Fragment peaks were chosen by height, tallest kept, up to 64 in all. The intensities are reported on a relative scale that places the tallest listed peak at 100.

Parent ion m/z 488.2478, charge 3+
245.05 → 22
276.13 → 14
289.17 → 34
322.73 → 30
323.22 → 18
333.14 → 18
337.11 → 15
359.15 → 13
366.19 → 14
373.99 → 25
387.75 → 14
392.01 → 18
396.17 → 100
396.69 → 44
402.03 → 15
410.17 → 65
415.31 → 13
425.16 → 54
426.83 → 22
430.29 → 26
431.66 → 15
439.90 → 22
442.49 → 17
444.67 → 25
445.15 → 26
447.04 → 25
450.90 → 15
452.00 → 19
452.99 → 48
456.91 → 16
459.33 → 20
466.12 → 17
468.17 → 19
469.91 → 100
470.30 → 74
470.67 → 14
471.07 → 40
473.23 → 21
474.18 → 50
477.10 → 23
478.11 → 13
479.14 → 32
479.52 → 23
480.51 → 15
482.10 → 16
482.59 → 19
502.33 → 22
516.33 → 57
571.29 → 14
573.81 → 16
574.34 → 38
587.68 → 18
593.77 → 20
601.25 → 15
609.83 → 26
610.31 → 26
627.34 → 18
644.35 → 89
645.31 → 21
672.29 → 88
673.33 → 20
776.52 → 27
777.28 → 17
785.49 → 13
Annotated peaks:
- y2, 289.17
- y4, 516.33
- y5, 644.35
- y5^2+, 322.73
- y6^2+, 396.17
- y7^2+, 452.99
- y10^2+, 609.83
- b2, 245.05
- b4, 445.15
- b6, 672.29
- b7^2+, 410.17
- b8^2+, 474.18
- y5-NH3, 627.34
- y5 13C, 645.31
- b6 13C, 673.33
Putative IDs: {"DESLNIFQNLNR": "firm"}
Mods: none
Chemical formula: C62H99N19O22
Theoretical neutral mass: 1461.7212 Da
Precursor mass error: +0.2 ppm
Intensity explained: 38%
Bonds covered: 7 of 11
Protein: Rod cGMP-specific 3',5'-cyclic phosphodiesterase subunit alpha (Pde6a, P27664)
Location: 641-652
Taxon: Mus musculus
Observed mass: 1461.722 Da
Residues the ladder does not order: D1-E2, S3-L4, N9-L10, N11-R12

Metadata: Taxonomy: Mus musculus. The study compares retinal proteomes of two mouse models of type 1 diabetic retinopathy, the genetic Ins2 Akita model and streptozotocin-induced diabetes, each against age-matched wild-type controls about 16 weeks after diabetes onset. Recorded for this sample: material: retina. Enzyme used for proteolysis: trypsin. Mass spectrometer: Orbitrap Eclipse. Fragmentation method: CID. Low-resolution MS/MS; allow 0.5 m/z on fragment masses.